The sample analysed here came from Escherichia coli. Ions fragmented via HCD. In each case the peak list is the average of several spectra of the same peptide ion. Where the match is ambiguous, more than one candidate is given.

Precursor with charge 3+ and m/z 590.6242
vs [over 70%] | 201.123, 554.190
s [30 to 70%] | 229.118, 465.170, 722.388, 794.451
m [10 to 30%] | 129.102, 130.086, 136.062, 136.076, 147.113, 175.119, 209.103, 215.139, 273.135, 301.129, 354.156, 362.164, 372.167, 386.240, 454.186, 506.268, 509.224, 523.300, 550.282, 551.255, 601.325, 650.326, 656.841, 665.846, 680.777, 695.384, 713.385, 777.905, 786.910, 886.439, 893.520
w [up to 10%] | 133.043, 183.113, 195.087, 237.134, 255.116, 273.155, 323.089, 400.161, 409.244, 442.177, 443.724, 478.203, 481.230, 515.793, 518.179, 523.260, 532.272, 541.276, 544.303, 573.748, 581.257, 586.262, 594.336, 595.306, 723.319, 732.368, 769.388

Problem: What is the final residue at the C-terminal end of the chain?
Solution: Lysine [K].

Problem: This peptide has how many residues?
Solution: 16 residues.

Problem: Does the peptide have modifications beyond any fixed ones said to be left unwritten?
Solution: Yes. Reportable: phosphorylation on S14.

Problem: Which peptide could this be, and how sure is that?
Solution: VELENGHVVTAHIS[+79.9663]GK
Est. probability: 0.98

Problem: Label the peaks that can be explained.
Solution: 129.102 = y1-18, 130.086 = y1-17, 147.113 = y1, 195.087 = int GH, 201.123 = a2, 209.103 = int AH, 229.118 = b2, 237.134 = int HV, 273.155 = y3-98, 386.240 = y4-98, 515.793 = y10-98^2, 523.300 = y5-98, 544.303 = y11-98^2, 594.336 = y6-98, 601.325 = y12-98^2, 650.326 = y12^2, 665.846 = y13-98^2, 695.384 = y7-98, 722.388 = y14-98^2, 786.910 = y15-98^2, 794.451 = y8-98, 893.520 = y9-98